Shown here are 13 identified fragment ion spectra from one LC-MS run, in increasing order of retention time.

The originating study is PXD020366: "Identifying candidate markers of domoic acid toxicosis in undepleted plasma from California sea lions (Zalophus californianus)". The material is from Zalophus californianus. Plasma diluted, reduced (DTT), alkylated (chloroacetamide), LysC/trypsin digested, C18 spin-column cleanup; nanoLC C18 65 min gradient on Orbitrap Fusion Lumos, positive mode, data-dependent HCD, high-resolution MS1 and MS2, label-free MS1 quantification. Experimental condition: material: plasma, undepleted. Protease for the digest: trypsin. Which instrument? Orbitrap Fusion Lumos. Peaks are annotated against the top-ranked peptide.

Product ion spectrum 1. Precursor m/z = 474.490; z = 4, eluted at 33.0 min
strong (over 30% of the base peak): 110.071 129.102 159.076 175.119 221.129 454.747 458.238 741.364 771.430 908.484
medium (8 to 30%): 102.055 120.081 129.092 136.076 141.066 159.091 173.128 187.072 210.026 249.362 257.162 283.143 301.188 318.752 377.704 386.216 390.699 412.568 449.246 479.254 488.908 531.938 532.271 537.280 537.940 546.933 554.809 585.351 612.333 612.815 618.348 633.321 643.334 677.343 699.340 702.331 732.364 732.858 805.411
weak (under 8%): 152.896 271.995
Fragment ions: 129.10 [y1-H2O], 159.08 [a2], 771.43 [y6], 110.07 [imm H], 454.75 [y7++], 741.36 [y12++], 908.48 [y7], 585.35 [y5], 537.28 [y13+++], 554.81 [y9++], 187.07 [b2], 732.36 [y12-H2O++], 159.09 [imm W], 301.19 [y3], 386.22 [y6++], 805.41 [y13++], 102.06 [imm E], 377.70 [y6-NH3++]
Suggested sequence: DAVKEEDSIHWQRPGK 0.99
Elemental formula: C82H127N25O27
Organism: Zalophus californianus
Precursor neutral mass: 1893.931 Da
Stretches of unproven order: D1-A2, E5-D7, S8-I9, Q12-R13, P14-K16

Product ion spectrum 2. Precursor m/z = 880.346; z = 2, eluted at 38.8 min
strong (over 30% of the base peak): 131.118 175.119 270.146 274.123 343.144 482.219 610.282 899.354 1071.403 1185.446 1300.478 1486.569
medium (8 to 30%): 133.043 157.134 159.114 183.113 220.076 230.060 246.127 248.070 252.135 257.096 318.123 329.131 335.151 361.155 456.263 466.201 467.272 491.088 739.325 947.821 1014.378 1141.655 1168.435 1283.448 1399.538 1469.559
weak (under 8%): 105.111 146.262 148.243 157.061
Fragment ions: 1300.48 [y10], 899.35 [y6], 1486.57 [y12], 1185.45 [y9], 274.12 [b2], 1071.40 [y8], 343.14 [b3-H2O], 610.28 [y4], 482.22 [y3], 175.12 [y1], 1399.54 [y11], 335.15 [y2], 361.16 [b3], 246.13 [a2], 1014.38 [y7], 739.33 [y5], 1283.45 [y10-NH3], 1469.56 [y12-NH3], 133.04 [imm C(cam)], 248.07 [int C(+57.02)S], 220.08 [int C(+57.02)S-CO], 230.06 [int C(+57.02)S-H2O], 318.12 [y2-NH3]
Suggested sequence: LC(+57.02)SVDNGDC(+57.02)EQFC(+57.02)R 0.99
Elemental formula: C68H106N22O27S3
Organism: Zalophus californianus
Precursor neutral mass: 1758.677 Da
Stretches of unproven order: L1-C2

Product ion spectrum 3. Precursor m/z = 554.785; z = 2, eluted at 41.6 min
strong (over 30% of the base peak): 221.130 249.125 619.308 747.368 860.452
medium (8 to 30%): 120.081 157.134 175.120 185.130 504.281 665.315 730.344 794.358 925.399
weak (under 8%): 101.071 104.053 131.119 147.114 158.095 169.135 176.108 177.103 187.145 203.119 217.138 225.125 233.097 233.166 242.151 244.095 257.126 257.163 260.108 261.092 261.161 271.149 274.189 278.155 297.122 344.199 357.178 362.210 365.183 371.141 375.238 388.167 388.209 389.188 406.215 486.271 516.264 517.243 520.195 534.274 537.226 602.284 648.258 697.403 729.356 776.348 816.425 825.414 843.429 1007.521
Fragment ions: 221.13 [a2], 860.45 [y7], 747.37 [y6], 619.31 [y5], 249.13 [b2], 504.28 [y4], 730.34 [y6-NH3], 120.08 [imm F], 175.12 [y1], 729.36 [y6-H2O], 375.24 [y3], 233.17 [int FL-CO], 101.07 [imm Q], 242.15 [int LQ], 365.18 [y6-H2O++], 1007.52 [y8], 274.19 [y2], 362.21 [b3], 843.43 [y7-NH3], 357.18 [int LQD], 344.20 [b3-H2O], 158.10 [y1-NH3], 244.10 [int QD], 257.16 [y2-NH3], 486.27 [y4-H2O], 261.16 [int FL], 602.28 [y5-NH3]
Suggested sequence: TFLQDETVR 0.99
Elemental formula: C48H77N13O17
Organism: Zalophus californianus
Precursor neutral mass: 1107.555 Da
Stretches of unproven order: none

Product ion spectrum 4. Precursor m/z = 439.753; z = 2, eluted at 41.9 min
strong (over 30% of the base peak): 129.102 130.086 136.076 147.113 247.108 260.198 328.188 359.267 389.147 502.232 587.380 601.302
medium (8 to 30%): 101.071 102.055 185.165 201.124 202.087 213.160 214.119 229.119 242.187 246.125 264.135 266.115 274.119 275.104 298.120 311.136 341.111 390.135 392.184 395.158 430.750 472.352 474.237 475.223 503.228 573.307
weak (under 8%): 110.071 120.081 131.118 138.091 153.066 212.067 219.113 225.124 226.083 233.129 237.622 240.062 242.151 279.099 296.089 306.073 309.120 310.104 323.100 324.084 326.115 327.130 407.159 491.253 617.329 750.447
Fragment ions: 147.11 [y1], 502.23 [b4-H2O], 260.20 [y2], 136.08 [imm Y], 130.09 [y1-NH3], 389.15 [b3-H2O], 601.30 [b5-H2O], 129.10 [y1-H2O], 359.27 [y3], 587.38 [y5], 328.19 [int DIV], 229.12 [int DI], 201.12 [int DI-CO], 185.17 [int IV-CO], 390.14 [b3-NH3], 275.10 [b2-NH3], 213.16 [int IV], 472.35 [y4], 264.14 [a2], 430.75 [precursor-H2O++], 101.07 [a1], 392.18 [int YDI], 274.12 [b2-H2O], 242.19 [y2-H2O], 279.10 [int YD], 407.16 [b3], 750.45 [y6], 491.25 [int YDIV]
Suggested sequence: QYDIVIK 0.99
Elemental formula: C41H67N9O12
Organism: Zalophus californianus
Precursor neutral mass: 877.491 Da
Stretches of unproven order: none

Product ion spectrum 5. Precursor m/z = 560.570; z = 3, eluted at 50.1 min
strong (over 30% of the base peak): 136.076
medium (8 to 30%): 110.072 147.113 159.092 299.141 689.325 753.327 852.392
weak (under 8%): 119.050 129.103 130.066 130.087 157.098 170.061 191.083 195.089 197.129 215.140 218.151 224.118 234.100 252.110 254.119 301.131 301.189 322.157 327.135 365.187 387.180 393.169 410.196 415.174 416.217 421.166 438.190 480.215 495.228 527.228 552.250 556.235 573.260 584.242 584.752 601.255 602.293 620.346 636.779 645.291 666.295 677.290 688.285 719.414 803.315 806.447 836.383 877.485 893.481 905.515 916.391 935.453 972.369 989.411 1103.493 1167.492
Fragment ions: 136.08 [imm Y], 299.14 [a2], 159.09 [imm W], 852.39 [y7-CH4SO], 689.33 [y6-CH4SO], 110.07 [imm H], 147.11 [y1], 753.33 [y6], 252.11 [int GGH], 129.10 [y1-H2O], 916.39 [y7], 218.15 [y2], 301.19 [y3-CH4SO], 130.09 [y1-NH3], 365.19 [y3], 1103.49 [y10-CH4SO], 645.29 [y11-CH4SO++], 195.09 [int GH], 602.29 [y5-CH4SO], 438.19 [int WGGH], 480.22 [y4], 301.13 [int HY], 495.23 [y8-CH4SO++], 415.17 [int GGHY], 416.22 [y4-CH4SO], 677.29 [y11++], 666.30 [y5], 527.23 [y8++], 1167.49 [y10], 327.14 [b2]
Suggested sequence: YYWGGHYSWDM(+15.99)AK 0.99
Elemental formula: C80H98N18O21S
Organism: Zalophus californianus
Precursor neutral mass: 1678.688 Da
Stretches of unproven order: none

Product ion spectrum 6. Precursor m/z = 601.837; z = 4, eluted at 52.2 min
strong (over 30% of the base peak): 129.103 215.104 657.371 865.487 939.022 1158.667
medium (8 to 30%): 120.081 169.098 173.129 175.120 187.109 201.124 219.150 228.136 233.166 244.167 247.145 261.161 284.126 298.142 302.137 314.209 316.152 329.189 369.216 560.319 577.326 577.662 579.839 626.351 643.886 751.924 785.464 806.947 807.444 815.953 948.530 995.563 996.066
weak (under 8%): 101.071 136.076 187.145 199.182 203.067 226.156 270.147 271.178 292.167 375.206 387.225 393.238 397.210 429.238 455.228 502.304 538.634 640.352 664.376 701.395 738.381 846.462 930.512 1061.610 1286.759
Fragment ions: 657.37 [y6], 1158.67 [y10], 215.10 [b2], 939.02 [y16++], 865.49 [y15++], 173.13 [int SL-CO], 815.95 [y14++], 187.11 [a2], 807.44 [y14-NH3++], 298.14 [int DSL-H2O], 120.08 [imm F], 643.89 [y11++], 201.12 [int SL], 219.15 [int FV-CO], 751.92 [y13++], 948.53 [y8], 302.14 [b3], 233.17 [int IF-CO], 261.16 [int IF], 284.13 [b3-H2O], 785.46 [y7], 175.12 [y1], 579.84 [y10++], 329.19 [y6++], 314.21 [int SLI], 316.15 [int DSL], 806.95 [y14-H2O++], 996.07 [y17++ isotope], 626.35 [y16+++], 560.32 [y5], 577.66 [y15+++ isotope], 247.15 [int FV], 995.56 [y17++], 577.33 [y15+++], 228.14 [int VQ], 292.17 [int YK], 397.21 [b4-H2O], 502.30 [int KPIY], 429.24 [int DSLI], 930.51 [y8-H2O], 701.40 [y12++], 375.21 [int FVQ], 226.16 [int KP], 101.07 [imm Q], 1061.61 [y9], 136.08 [imm Y], 203.07 [int DS], 393.24 [y7++], 1286.76 [y11]
Suggested sequence: VDSLIFVQTDKPIYKPGQTVR 0.99
Elemental formula: C110H178N28O32
Organism: Zalophus californianus
Precursor neutral mass: 2403.319 Da
Stretches of unproven order: V1-D2, G17-V20

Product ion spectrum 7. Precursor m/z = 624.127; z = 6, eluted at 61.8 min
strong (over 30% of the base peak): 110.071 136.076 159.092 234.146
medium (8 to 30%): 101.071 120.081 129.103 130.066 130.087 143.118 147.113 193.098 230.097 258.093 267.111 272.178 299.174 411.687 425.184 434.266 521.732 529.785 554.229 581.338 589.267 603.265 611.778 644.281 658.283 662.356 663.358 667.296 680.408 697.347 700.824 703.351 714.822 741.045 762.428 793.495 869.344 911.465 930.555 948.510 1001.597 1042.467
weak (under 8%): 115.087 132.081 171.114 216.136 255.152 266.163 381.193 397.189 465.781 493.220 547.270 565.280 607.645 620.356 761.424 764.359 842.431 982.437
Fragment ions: 159.09 [imm W], 136.08 [imm Y], 110.07 [imm H], 234.15 [y2], 667.30 [b11++], 521.73 [b9++], 129.10 [y1-H2O], 101.07 [imm Q], 581.34 [y5], 703.35 [y19+++], 258.09 [int PC(+57.02)], 603.27 [b10++], 658.28 [b11-H2O++], 680.41 [y6], 147.11 [y1], 793.50 [y7], 930.56 [y8], 434.27 [y4], 130.09 [y1-NH3], 120.08 [imm F], 1001.60 [y9], 425.18 [int SAEH], 1042.47 [b9], 741.05 [y20+++], 267.11 [int EH], 411.69 [b7++], 230.10 [int PC(+57.02)-CO], 607.65 [y16+++], 465.78 [y8++], 493.22 [b8++], 565.28 [b5], 266.16 [b2], 381.19 [b3], 620.36 [y11++], 216.14 [y2-H2O], 842.43 [y15++], 547.27 [b5-H2O]
Suggested sequence: HKDPSPC(+57.02)YGYQWLSAEHEEADHTAHLVFSLSK 0.99
Elemental formula: C167H239N45O52S
Organism: Zalophus californianus
Precursor neutral mass: 3738.718 Da
Stretches of unproven order: H1-K2, P4-S5, P6-C7, S14-E16, E18-D21, H22-T23, S29-L30

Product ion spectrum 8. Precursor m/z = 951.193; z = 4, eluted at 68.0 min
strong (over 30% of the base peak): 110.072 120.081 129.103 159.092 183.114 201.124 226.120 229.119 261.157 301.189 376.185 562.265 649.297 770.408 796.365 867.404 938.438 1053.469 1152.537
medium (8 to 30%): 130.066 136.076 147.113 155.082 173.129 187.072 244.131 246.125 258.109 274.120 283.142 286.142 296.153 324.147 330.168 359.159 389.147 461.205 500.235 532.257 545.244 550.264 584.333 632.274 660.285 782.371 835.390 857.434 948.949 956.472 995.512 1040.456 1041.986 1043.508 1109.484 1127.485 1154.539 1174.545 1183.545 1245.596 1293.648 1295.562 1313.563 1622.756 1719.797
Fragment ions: 1053.47 [y9], 649.30 [y5], 796.37 [y6], 229.12 [b2], 261.16 [y2], 110.07 [imm H], 159.09 [imm W], 201.12 [a2], 867.40 [y7], 938.44 [y8], 562.27 [y4], 376.19 [y3], 120.08 [imm F], 129.10 [y1-H2O], 226.12 [int PQ], 1152.54 [y10], 274.12 [int SW], 324.15 [int WH], 1040.46 [b9], 258.11 [int DAA], 1295.56 [b11-H2O], 1313.56 [b11], 1127.49 [b10], 1041.99 [b17++], 1719.80 [y16], 389.15 [int SWD], 584.33 [int PIVHH], 1154.54 [b19++], 244.13 [y2-NH3], 147.11 [y1], 187.07 [int DA], 330.17 [b3], 246.13 [int SW-CO], 359.16 [y3-NH3], 283.14 [int PQG], 296.15 [int WH-CO], 1622.76 [b14], 948.95 [b16++], 461.21 [int HHW], 545.24 [y4-NH3], 660.29 [b6], 500.24 [int PSTVD], 632.27 [y5-NH3], 286.14 [int PST], 1174.55 [b20-NH3++], 155.08 [int GP]
Suggested sequence: LDTSQDGWHSWPIVHHWPQGPSTVDAAFSWDNK 0.99
Elemental formula: C174H237N47O51
Organism: Zalophus californianus
Precursor neutral mass: 3800.743 Da
Stretches of unproven order: L1-D2, S4-D6, G7-H9, P12-V14, P18-Q19, G20-T23

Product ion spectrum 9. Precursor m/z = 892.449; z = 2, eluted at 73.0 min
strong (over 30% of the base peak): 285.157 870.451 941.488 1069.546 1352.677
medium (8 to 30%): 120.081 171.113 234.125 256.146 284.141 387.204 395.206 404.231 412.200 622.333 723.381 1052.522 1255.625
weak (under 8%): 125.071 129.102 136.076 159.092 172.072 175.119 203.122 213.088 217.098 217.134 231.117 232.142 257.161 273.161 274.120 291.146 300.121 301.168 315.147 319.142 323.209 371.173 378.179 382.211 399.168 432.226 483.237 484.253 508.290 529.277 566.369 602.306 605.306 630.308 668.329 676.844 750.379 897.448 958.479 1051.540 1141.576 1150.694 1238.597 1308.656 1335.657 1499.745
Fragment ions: 1352.68 [y11], 941.49 [y8], 1069.55 [y9], 285.16 [b3], 870.45 [y7], 1255.63 [y10], 284.14 [int PW], 723.38 [y6], 412.20 [int PWQ], 404.23 [a4], 256.15 [int PW-CO], 1052.52 [y9-NH3], 395.21 [y3], 120.08 [imm F], 171.11 [b2], 622.33 [y5], 159.09 [imm W], 232.14 [y2], 136.08 [imm Y], 175.12 [y1], 483.24 [int PWQA], 1335.66 [y11-NH3], 432.23 [b4], 676.84 [y11++], 508.29 [y4], 1051.54 [y9-H2O], 1499.75 [y12], 319.14 [int GNF], 172.07 [int GN], 315.15 [int WQ], 630.31 [int PWQAF], 750.38 [y12++], 378.18 [y3-NH3], 668.33 [y11-NH3++], 1238.60 [y10-NH3], 257.16 [a3], 605.31 [y5-NH3], 529.28 [b5]
Suggested sequence: LGNFPWQAFTNIYGR 0.99
Elemental formula: C85H118N22O21
Precursor neutral mass: 1782.883 Da
Stretches of unproven order: L1-G2

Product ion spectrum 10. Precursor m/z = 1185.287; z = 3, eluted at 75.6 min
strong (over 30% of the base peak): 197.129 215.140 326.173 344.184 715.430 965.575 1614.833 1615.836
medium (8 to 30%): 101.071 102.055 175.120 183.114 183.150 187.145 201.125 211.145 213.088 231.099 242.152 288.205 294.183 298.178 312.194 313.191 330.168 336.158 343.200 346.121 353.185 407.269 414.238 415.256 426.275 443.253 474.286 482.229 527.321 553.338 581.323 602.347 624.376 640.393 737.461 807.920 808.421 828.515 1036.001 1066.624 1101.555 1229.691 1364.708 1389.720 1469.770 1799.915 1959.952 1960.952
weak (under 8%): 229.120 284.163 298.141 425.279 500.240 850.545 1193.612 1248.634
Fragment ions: 1615.84 [y12 isotope], 1614.83 [y12], 326.17 [b3-H2O], 197.13 [b2-H2O], 715.43 [y5], 344.18 [b3], 965.58 [y7], 215.14 [b2], 175.12 [y1], 312.19 [int PIT], 231.10 [int TE], 474.29 [y3], 828.52 [y6], 1066.62 [y8], 187.15 [a2], 294.18 [int PIT-H2O], 313.19 [int LQA], 602.35 [y4], 624.38 [int PITLQA], 808.42 [y12++ isotope], 183.15 [int PI-CO], 807.92 [y12++], 201.13 [int EV-CO], 1389.72 [y10], 553.34 [int PITLQ], 1229.69 [y9], 1960.95 [y15 isotope], 211.15 [int PI], 330.17 [int TEV], 242.15 [int LQ], 1799.92 [y14], 426.28 [int LQAL], 414.24 [int TLQA], 346.12 [int QC(+57.02)G], 288.21 [y2], 213.09 [int TE-H2O], 415.26 [a4], 102.06 [imm E], 343.20 [int TLQ], 298.18 [int SPI], 1036.00 [y16-NH3++], 1959.95 [y15], 443.25 [b4], 101.07 [imm Q], 1248.63 [y20-NH3++], 425.28 [int PITL], 229.12 [int EV]
Suggested sequence: LTEVSSPITLQALIQC(+57.02)GQPQC(+57.02)YTHILQWLR 0.90
Elemental formula: C158H253N43O46S2
Organism: Zalophus californianus
Precursor neutral mass: 3552.839 Da
Stretches of unproven order: L1-T2, S5-Q15, G17-Q18, P19-Q20

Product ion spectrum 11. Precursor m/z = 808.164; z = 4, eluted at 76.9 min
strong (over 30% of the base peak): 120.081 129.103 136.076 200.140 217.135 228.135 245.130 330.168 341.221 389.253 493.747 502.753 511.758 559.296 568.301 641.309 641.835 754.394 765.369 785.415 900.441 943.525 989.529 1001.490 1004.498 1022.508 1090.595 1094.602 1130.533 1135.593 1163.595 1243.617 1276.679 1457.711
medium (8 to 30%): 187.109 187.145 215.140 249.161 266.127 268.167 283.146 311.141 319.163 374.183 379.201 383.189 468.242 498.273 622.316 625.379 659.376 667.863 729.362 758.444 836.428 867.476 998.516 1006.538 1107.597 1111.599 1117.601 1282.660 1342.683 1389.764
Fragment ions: 1130.53 [y9], 1243.62 [y10], 1001.49 [y8], 502.75 [b9-H2O++], 200.14 [int QV-CO], 511.76 [b9++], 120.08 [imm F], 228.14 [int QV], 136.08 [imm Y], 559.30 [b10-H2O++], 785.42 [y6], 330.17 [int TLD], 1004.50 [b9-H2O], 1135.59 [b10], 765.37 [b6], 1457.71 [y12], 1022.51 [b9], 900.44 [y7], 389.25 [y3], 641.84 [b11++], 568.30 [b10++], 187.15 [int LT-CO], 215.14 [int LT], 374.18 [b6-H2O++], 379.20 [b10+++], 1342.68 [y11], 468.24 [b8++], 1282.66 [b11], 283.15 [int FY-CO], 1107.60 [a10], 622.32 [y10++], 836.43 [y14++], 729.36 [y12++], 625.38 [y5], 311.14 [int FY], 383.19 [b6++]
Suggested sequence: EHRQVDLGSLFYLTLDVLETDC(+57.02)HVLTR 0.99
Elemental formula: C142H225N39O45S
Organism: Zalophus californianus
Precursor neutral mass: 3228.627 Da
Stretches of unproven order: E1-D6, L7-G8, Y12-L13, T14-L15, H23-V24, L25-R27

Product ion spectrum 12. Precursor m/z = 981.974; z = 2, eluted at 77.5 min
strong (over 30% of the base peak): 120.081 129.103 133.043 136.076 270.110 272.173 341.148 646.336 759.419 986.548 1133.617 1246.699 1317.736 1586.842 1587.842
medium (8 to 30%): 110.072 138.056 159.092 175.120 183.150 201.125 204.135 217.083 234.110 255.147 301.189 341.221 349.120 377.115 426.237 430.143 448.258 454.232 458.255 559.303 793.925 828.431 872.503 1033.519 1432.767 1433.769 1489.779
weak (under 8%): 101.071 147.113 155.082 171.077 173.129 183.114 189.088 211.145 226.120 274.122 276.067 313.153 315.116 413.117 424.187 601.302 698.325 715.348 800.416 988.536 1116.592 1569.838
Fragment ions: 1133.62 [y9], 133.04 [imm C(cam)], 986.55 [y8], 1587.84 [y14 isotope], 1586.84 [y14], 646.34 [y5], 1246.70 [y10], 120.08 [imm F], 270.11 [int PGD], 759.42 [y6], 272.17 [y2], 1317.74 [y11], 341.15 [int PGDA], 872.50 [y7], 1489.78 [y13], 559.30 [y4], 458.26 [y3], 377.12 [b3], 159.09 [imm W], 217.08 [b2], 255.15 [y2-NH3], 454.23 [int PGDAL], 430.14 [int DC(+57.02)PG], 1433.77 [y12 isotope], 1432.77 [y12], 201.13 [int LS], 175.12 [y1], 793.93 [y14++], 349.12 [a3], 341.22 [int NLL], 173.13 [int LS-CO], 189.09 [a2], 1116.59 [y9-NH3], 155.08 [int PG], 601.30 [int PGDALF], 183.11 [int LS-H2O], 315.12 [int C(+57.02)PG], 276.07 [int DC(+57.02)]
Suggested sequence: TDC(+57.02)PGDALFNLLSTWPR 0.99
Elemental formula: C87H131N23O27S
Organism: Zalophus californianus
Precursor neutral mass: 1961.933 Da
Stretches of unproven order: T1-D2

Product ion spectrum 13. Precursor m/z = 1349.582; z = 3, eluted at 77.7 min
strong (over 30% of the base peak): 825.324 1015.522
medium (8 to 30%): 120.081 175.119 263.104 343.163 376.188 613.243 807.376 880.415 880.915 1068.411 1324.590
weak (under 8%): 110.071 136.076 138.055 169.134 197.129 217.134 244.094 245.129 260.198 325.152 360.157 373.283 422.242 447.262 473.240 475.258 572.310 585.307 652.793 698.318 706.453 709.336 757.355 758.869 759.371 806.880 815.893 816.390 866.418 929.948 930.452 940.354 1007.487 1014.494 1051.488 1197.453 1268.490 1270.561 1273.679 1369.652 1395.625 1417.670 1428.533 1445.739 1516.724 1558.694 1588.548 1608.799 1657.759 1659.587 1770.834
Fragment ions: 825.32 [y6], 613.24 [y4], 1068.41 [y9], 880.92 [b15++ isotope], 175.12 [y1], 880.42 [b15++], 807.38 [b14-NH3++], 120.08 [imm F], 343.16 [int VNE], 1197.45 [y10], 806.88 [b14-H2O++], 652.79 [b11++], 940.35 [y7], 136.08 [imm Y], 930.45 [b16++ isotope], 1268.49 [y11], 709.34 [b12++], 244.09 [int NE], 816.39 [b14++ isotope], 929.95 [b16++], 1428.53 [y12], 1588.55 [y13], 110.07 [imm H], 217.13 [a2], 1516.72 [b13], 815.89 [b14++], 759.37 [b13++ isotope], 1417.67 [b12], 1659.59 [y14], 758.87 [b13++], 1014.49 [b18-NH3++], 245.13 [b2], 325.15 [int VNE-H2O], 1007.49 [b9]
Suggested sequence: FPSGTFEQIC(+57.02)HLVNEVVSLTEAC(+57.02)C(+57.02)AEGADPDC(+57.02)YDR 0.99
Elemental formula: C170H256N46O61S4
Organism: Zalophus californianus
Precursor neutral mass: 4045.724 Da
Stretches of unproven order: F1-P2, S3-I9, C10-H11, V17-E21, G27-A28, P30-D31, C32-D34